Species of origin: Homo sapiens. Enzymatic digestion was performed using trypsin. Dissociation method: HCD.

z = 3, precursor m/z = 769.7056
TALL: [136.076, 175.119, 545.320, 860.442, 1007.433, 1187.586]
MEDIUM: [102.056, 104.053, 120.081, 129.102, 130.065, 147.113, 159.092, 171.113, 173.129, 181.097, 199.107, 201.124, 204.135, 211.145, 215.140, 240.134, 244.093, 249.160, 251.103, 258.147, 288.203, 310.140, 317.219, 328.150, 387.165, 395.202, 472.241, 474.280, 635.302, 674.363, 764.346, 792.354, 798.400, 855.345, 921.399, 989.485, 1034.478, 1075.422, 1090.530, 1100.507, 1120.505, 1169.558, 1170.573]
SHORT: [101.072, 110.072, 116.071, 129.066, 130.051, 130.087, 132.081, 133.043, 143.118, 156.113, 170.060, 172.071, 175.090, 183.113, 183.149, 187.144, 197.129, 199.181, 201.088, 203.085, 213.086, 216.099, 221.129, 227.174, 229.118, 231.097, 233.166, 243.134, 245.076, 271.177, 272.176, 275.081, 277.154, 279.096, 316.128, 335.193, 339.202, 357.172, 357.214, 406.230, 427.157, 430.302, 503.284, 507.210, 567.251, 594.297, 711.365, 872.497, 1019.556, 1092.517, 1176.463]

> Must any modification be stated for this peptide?
None.

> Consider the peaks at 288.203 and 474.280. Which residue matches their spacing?
The match is tryptophan (W): gap 186.077, residue mass 186.079.

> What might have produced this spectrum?
KEVDYEAGDIPTEWEAWIR - confident, 99%

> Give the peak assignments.
101.072 [int(AG-28)], 102.056 [immonium E], 129.066 [int(AG)], 136.076 [immonium Y], 159.092 [immonium W], 171.113 [int(PT-28)], 175.119 [y(1)], 181.097 [int(PT-18)], 183.149 [int(IP-28)], 199.107 [int(PT)], 201.088 [int(EA)], 201.124 [int(EV-28)], 211.145 [int(IP)], 213.086 [int(TE-18)], 229.118 [int(EV)], 231.097 [int(TE)], 240.134 [b(2)-18], 244.093 [int(AGD)], 251.103 [int(DY-28)], 258.147 [b(2)], 271.177 [y(2)-17], 279.096 [int(DY)], 288.203 [y(2)], 310.140 [int(PTE-18)], 316.128 [int(EW)], 328.150 [int(PTE)], 339.202 [b(3)-18], 357.214 [b(3)], 387.165 [int(WEA)], 472.241 [b(4)], 474.280 [y(3)], 507.210 [int(EVDY)], 545.320 [y(4)], 594.297 [y(9)^2], 635.302 [b(5)], 674.363 [y(5)], 764.346 [b(6)], 860.442 [y(6)], 989.485 [y(7)], 1007.433 [b(9)], 1090.530 [y(8)], 1187.586 [y(9)]

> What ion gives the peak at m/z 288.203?
m/z 288.203: y(2), the last 2 residues (IR), charge 1+.